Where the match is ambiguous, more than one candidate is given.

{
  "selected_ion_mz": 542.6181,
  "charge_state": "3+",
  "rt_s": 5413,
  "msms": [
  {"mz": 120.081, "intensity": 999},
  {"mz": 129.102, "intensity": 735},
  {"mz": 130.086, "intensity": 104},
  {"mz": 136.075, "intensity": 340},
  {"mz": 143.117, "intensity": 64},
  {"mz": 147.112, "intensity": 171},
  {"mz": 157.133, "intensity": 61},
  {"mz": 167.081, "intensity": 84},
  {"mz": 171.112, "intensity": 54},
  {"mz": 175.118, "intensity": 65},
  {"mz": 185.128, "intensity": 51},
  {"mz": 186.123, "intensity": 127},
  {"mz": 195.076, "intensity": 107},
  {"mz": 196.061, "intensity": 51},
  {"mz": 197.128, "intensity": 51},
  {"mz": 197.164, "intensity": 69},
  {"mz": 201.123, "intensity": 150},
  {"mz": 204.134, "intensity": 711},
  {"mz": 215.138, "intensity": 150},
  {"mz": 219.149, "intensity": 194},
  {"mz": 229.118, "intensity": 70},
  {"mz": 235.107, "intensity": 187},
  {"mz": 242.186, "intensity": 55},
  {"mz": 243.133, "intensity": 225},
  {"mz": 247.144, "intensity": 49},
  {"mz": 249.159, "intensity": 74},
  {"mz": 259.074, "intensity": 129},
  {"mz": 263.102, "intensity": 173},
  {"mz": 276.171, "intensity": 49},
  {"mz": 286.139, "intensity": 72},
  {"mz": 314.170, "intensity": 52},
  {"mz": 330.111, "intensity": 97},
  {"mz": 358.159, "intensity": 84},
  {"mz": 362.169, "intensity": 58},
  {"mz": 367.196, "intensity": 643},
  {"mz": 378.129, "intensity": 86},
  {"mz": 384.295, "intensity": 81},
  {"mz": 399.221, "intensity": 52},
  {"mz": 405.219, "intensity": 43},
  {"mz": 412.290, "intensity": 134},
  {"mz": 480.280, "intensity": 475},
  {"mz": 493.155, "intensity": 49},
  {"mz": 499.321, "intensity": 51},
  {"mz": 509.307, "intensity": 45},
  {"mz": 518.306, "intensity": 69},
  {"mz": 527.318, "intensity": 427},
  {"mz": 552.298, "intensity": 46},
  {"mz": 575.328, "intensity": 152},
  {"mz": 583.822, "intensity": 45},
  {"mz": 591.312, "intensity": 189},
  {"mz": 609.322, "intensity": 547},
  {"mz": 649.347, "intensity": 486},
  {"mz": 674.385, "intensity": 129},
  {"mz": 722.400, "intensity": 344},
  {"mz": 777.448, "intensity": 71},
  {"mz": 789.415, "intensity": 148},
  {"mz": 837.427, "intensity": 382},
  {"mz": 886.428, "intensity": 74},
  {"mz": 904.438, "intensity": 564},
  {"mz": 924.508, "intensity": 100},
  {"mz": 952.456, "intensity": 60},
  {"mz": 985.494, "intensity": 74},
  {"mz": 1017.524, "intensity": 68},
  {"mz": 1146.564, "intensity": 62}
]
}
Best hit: KLGIDFDDLELYGK (0.99)
Modifications: none
Chemical formula: C75H116N16O24
Theoretical neutral mass: 1624.8348 Da
Intensity explained: 80%
Source protein: Formate--tetrahydrofolate ligase (fhs, A0AAX1K3Y7)
Residues: 22-35
Organism: Streptococcus mutans
Neutral mass: 1624.832 Da
Peaks accounted for: imm(F) 120.081 | y1-H2O 129.102 | y1-NH3 130.086 | imm(Y) 136.075 | internal-LG-CO 143.117 | y1 147.112 | internal-LG 171.112 | y2-H2O 186.123 | internal-ID-CO 201.123 | y2 204.134 | internal-LE-CO 215.138 | internal-ID 229.118 | internal-DF-CO 235.107 | b2 242.186 | internal-LE 243.133 | internal-DF 263.102 | internal-GID 286.139 | internal-DLE 358.159 | y3 367.196 | internal-DFD 378.129 | a4 384.295 | internal-LGID 399.221 | b4 412.290 | y4 480.280 | internal-DFDD 493.155 | a5 499.321 | b5-H2O 509.307 | b5 527.318 | y5-H2O 591.312 | y5 609.322 | b6 674.385 | y6 722.400 | b7 789.415 | y7 837.427 | b8-H2O 886.428 | b8 904.438 | y8 952.456 | b9 1017.524 | b10 1146.564

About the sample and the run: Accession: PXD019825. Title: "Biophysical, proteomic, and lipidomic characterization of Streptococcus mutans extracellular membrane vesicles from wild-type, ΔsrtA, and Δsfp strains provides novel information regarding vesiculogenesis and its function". Species sampled: Streptococcus mutans serotype C. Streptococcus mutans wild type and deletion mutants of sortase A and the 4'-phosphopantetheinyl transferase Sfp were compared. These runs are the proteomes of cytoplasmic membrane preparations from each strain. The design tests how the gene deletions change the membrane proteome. Recorded for this sample: material: cytoplasmic membrane; medium: Terleckyj defined medium; genotype: srtA deletion. Protein cleavage by trypsin. MS instrument: Q Exactive HF.